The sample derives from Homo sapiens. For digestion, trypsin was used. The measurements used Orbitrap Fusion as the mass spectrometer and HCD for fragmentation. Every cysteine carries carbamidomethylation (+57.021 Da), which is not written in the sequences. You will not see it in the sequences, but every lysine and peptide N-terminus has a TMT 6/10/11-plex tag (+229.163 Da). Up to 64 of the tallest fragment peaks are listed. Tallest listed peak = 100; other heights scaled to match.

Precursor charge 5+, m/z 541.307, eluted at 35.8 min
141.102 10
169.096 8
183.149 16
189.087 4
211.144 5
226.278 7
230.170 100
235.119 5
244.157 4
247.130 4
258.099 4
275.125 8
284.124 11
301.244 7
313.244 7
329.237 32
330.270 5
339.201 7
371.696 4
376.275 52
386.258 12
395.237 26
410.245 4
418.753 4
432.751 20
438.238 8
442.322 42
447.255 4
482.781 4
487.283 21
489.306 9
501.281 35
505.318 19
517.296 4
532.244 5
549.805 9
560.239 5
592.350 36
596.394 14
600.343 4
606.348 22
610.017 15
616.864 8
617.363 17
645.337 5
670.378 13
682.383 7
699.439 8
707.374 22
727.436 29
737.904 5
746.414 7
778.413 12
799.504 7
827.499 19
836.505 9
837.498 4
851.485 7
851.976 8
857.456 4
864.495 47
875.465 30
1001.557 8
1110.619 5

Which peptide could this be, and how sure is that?
VLPGMHHPIQMKPADSEK
Probability: 99%

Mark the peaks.
376.275 = y1; 505.318 = y2; 592.350 = y3; 707.374 = y4; 778.413 = y5; 875.465 = y6; 438.238 = y6++; 616.864 = y7++; 682.383 = y8++; 746.414 = y9++; 851.485 = y11++; 329.237 = b1; 442.322 = b2; 596.394 = b4; 727.436 = b5; 864.495 = b6; 432.751 = b6++; 1001.557 = b7; 501.281 = b7++; 549.805 = b8++; 606.348 = b9++; 670.378 = b10++; 447.255 = b10+++; 610.017 = b12+++; 244.157 = y2-H2O++; 857.456 = y6-H2O; 737.904 = y9-NH3++; 301.244 = a1; 699.439 = a5; 836.505 = a6; 141.102 = int(PA-CO); 169.096 = int(PA); 183.149 = int(LP-CO); 211.144 = int(LP); 235.119 = int(HP); 247.130 = int(HH-CO); 275.125 = int(HH); 284.124 = int(PAD); 339.201 = int(PIQ); 489.306 = int(MK); 560.239 = int(PGMHH); 617.363 = int(QMK); 827.499 = int(PIQMK); 230.170 = tag ion